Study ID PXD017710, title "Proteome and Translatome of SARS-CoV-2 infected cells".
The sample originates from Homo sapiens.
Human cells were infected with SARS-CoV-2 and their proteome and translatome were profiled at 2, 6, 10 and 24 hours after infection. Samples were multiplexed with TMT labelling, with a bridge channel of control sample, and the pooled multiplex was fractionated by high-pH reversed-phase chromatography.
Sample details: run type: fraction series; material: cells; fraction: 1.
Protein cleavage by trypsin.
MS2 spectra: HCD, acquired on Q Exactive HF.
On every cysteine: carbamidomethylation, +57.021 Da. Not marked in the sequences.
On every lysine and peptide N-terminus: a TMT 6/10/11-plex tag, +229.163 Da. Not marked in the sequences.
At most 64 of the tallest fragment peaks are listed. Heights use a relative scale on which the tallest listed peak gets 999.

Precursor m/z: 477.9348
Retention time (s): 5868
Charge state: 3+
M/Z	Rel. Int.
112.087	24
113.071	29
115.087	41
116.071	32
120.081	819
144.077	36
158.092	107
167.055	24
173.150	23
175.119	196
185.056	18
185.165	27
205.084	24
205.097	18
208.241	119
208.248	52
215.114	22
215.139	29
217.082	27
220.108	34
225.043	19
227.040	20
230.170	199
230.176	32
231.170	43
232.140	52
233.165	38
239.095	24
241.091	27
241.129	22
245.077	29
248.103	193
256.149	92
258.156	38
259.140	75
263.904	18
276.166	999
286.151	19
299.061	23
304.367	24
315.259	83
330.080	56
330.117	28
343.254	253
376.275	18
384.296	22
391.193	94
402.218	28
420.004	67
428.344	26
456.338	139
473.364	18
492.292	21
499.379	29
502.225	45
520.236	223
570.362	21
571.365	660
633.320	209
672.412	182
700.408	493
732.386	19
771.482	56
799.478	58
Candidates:
#1 LIDEVIEDTR [confident, 99%]
Modified residues: only the fixed ones | Calculated monoisotopic mass: 1430.7820 Da | Error: +0.4 ppm | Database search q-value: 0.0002 | Source protein: Myoferlin (MYOF, Q9NZM1) | Measured neutral mass: 1430.783 Da | Order not fixed by the main ion series: none
What each peak is:
175.119 → y1
276.166 → y2
391.193 → y3
520.236 → y4
633.320 → y5
732.386 → y6
343.254 → b1
456.338 → b2
571.365 → b3
700.408 → b4
799.478 → b5
158.092 → y1-NH3
258.156 → y2-H2O
259.140 → y2-NH3
502.225 → y4-H2O
315.259 → a1
428.344 → a2
672.412 → a4
771.482 → a5
217.082 → int. DT
245.077 → int. DE
112.087 → immonium R-NH3
230.170 → cleaved tag